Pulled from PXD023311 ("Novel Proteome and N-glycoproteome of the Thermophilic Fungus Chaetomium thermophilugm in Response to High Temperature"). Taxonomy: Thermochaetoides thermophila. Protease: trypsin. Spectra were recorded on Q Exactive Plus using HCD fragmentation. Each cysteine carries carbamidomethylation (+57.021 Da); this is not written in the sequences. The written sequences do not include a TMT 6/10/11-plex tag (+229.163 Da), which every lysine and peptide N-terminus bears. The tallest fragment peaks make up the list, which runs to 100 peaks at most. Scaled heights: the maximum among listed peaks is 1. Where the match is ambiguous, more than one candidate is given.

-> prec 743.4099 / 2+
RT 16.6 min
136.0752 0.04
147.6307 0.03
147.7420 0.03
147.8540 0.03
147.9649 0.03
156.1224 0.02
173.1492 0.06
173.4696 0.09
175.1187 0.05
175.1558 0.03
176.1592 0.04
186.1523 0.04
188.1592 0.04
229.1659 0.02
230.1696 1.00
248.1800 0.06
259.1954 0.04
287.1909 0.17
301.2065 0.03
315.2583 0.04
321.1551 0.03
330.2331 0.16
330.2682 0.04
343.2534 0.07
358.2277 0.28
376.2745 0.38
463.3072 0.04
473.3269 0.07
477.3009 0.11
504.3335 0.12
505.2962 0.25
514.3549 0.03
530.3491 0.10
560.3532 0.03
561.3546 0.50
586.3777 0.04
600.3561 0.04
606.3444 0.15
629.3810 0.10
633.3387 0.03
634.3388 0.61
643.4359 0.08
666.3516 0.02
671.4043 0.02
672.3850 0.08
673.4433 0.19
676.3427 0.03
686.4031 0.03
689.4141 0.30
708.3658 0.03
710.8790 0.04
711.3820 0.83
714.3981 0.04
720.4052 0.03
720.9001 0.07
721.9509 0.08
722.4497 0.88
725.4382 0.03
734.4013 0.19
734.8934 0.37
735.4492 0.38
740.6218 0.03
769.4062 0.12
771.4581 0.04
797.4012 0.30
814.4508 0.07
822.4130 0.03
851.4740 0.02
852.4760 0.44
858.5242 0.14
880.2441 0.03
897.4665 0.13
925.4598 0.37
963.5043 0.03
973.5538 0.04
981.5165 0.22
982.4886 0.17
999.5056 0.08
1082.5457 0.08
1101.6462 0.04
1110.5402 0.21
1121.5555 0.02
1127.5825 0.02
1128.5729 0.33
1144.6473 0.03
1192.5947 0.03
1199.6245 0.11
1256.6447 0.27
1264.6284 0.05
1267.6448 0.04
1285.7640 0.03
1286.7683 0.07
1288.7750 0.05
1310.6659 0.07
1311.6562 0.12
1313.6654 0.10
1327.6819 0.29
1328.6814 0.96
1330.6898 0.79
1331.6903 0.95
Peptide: GAFEYQGQK [almost certain, 99%]
PTMs: only the fixed ones
Calculated mass: 1484.8029 Da
Error: +1.6 ppm
Cleavages seen: 8 of 8
From protein: L-glutamate gamma-semialdehyde dehydrogenase (CTHT_0060010, G0SEX2)
Organism: Chaetomium thermophilum
Observed mass: 1484.805 Da
Residues the ladder does not order: none
Assignments:
ion	m/z
whole tag	230.1696
b4	634.3388
y3	561.3546
y5	852.4760
y1	376.2745
prec-NH3++	734.8934
b6	925.4598
b5	797.4012
y4	689.4141
b2	358.2277
b3	505.2962
y6	981.5165
b8	1110.5402
prec-H2O++	734.4013
b7	982.4886
b1	287.1909
a2	330.2331
a4	606.3444
a6	897.4665
y2	504.3335
a5	769.4062
y8	1199.6245
a3	477.3009
y4-NH3	672.3850
a8	1082.5457
a1	259.1954
imm Y	136.0752
y6-H2O	963.5043
y4-H2O	671.4043